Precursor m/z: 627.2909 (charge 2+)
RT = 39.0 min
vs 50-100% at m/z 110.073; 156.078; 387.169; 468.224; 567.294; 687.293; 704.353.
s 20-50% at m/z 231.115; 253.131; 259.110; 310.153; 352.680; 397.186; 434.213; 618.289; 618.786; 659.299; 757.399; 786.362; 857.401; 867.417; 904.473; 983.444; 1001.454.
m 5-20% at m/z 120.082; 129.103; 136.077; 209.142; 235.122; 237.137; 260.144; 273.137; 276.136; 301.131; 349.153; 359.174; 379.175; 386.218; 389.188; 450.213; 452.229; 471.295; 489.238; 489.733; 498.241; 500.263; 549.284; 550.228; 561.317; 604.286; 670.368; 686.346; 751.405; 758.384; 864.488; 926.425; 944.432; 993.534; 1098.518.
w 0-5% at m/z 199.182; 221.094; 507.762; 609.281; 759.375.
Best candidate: [Gln->pyro-Glu]-QFQYHVASGPH
Estimated confidence: high, 99%
Chemical formula: C58H76N16O16; Theoretical neutral mass: 1252.5625 Da; Precursor error: +3.8 ppm; From protein: Zinc finger and SCAN domain-containing protein 1 (ZSCAN1, Q8NBB4); Location: 43-53; Species: Homo sapiens; Order not fixed by the main ion series: Q1-F2
Peak assignments: 110.073 [immonium H], 120.082 [immonium F], 136.077 [immonium Y], 156.078 [y1], 209.142 [int HV-CO], 231.115 [a2], 235.122 [y2-H2O], 237.137 [int HV], 253.131 [y2], 259.110 [b2], 273.137 [int YH-CO], 276.136 [int FQ], 301.131 [int YH], 310.153 [y3], 352.680 [y7++], 359.174 [a3], 379.175 [y4-H2O], 387.169 [b3], 397.186 [y4], 434.213 [y8++], 450.213 [y5-H2O], 468.224 [y5], 489.238 [y9-H2O++], 489.733 [y9-NH3++], 498.241 [y9++], 549.284 [y6-H2O], 550.228 [b4], 567.294 [y6], 618.289 [prec-H2O++], 618.786 [prec-NH3++], 659.299 [a5], 686.346 [y7-H2O], 687.293 [b5], 704.353 [y7], 786.362 [b6], 857.401 [b7], 867.417 [y8], 926.425 [b8-H2O], 944.432 [b8], 983.444 [b9-H2O], 1001.454 [b9], 1098.518 [b10]

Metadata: The origin of the sample is Homo sapiens. The peptide ions were fragmented by HCD.